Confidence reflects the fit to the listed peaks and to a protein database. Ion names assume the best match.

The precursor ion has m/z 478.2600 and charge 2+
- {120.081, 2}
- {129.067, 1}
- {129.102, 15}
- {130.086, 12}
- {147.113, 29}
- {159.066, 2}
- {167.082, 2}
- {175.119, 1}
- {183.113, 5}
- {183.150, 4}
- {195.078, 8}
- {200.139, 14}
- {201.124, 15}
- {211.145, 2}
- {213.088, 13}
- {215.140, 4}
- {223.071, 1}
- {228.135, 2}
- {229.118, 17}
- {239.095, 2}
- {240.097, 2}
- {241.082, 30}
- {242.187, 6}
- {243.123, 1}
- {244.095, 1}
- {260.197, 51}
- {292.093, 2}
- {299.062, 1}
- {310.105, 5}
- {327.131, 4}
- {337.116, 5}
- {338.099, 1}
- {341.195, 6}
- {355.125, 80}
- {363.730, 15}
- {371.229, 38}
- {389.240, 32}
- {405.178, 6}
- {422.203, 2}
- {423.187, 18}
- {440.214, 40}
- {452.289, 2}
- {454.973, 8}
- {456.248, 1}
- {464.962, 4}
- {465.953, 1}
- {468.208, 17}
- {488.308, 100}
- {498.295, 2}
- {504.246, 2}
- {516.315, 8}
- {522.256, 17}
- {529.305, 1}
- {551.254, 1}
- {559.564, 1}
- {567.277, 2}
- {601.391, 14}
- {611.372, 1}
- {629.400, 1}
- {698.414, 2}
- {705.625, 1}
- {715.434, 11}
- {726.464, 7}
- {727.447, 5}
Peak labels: 488.308 y4; 355.125 b3; 260.197 y2; 440.214 a4; 371.229 y3-H2O; 389.240 y3; 241.082 b2; 147.113 y1; 229.118 internal VE; 468.208 b4; 129.102 y1-H2O; 201.124 internal VE-CO; 200.139 internal NI-CO; 601.391 y5; 213.088 a2; 130.086 y1-NH3; 715.434 y6; 242.187 y2-H2O; 337.116 b3-H2O; 327.131 a3; 228.135 internal NI; 567.277 b5; 698.414 y6-NH3; 223.071 b2-H2O; 456.248 internal ENIV; 338.099 b3-NH3; 244.095 internal EN
Sequence: (pyro)-QENIVELK - very high, 99%
Modified residues: cyclisation to pyroglutamate on the N-terminus | Chemical formula: C42H70N10O15 | Precursor mass error: +3.4 ppm | Source protein: Cyclin-dependent kinase-like 5 (CDKL5, O76039) | Precursor neutral mass: 954.505 Da

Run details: The sample was prepared from Homo sapiens. Proteins were subjected to digestion with trypsin. Fragmentation technique: HCD.